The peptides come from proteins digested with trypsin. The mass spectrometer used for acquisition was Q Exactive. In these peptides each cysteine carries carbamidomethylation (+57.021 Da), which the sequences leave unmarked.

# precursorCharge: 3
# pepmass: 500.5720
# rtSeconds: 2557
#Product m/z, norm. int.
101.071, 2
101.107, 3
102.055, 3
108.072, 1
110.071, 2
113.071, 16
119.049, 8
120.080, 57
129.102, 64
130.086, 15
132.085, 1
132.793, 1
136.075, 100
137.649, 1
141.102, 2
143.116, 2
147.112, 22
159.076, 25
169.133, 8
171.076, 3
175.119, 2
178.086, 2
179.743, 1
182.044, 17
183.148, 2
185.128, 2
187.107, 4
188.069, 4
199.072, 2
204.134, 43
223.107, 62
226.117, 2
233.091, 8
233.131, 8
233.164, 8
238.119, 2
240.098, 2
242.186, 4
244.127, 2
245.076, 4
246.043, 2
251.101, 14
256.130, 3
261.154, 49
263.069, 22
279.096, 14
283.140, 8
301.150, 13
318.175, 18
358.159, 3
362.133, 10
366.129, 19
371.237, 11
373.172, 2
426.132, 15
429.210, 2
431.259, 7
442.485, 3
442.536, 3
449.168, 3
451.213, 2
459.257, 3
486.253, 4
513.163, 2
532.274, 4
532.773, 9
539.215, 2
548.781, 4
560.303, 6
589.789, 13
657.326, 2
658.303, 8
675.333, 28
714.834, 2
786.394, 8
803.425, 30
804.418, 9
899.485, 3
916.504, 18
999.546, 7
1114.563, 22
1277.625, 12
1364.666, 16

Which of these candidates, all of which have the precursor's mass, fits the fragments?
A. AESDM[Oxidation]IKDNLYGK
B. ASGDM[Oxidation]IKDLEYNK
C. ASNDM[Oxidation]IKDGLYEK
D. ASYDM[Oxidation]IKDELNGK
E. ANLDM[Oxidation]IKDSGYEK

(D)
The b and y ion matches total 3 for A, 4 for B, 3 for C, 12 for D and 2 for E.

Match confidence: very strong, 99%
Peak annotations:
* 136.075 = immonium Y
* 129.102 = y1-H2O
* 204.134 = y2
* 803.425 = y7
* 675.333 = y6
* 159.076 = b2
* 147.112 = y1
* 366.129 = internal SYD
* 318.175 = y3
* 916.504 = y8
* 1364.666 = y12-CH4SO
* 130.086 = y1-NH3
* 426.132 = internal YDM[Oxidation]
* 301.150 = y3-NH3
* 589.789 = y10²⁺
* 658.303 = y6-NH3
* 786.394 = y7-NH3
* 999.546 = y9-CH4SO
* 431.259 = y4
* 560.303 = y5
* 532.274 = y9²⁺
* 486.253 = internal IKDE
* 187.107 = y2-NH3
* 899.485 = y8-NH3
* 101.107 = immonium K
* 358.159 = internal DEL
* 102.055 = immonium E
* 714.834 = y12²⁺
* 513.163 = internal SYDM[Oxidation]
* 373.172 = internal KDE
* 539.215 = internal YDM[Oxidation]I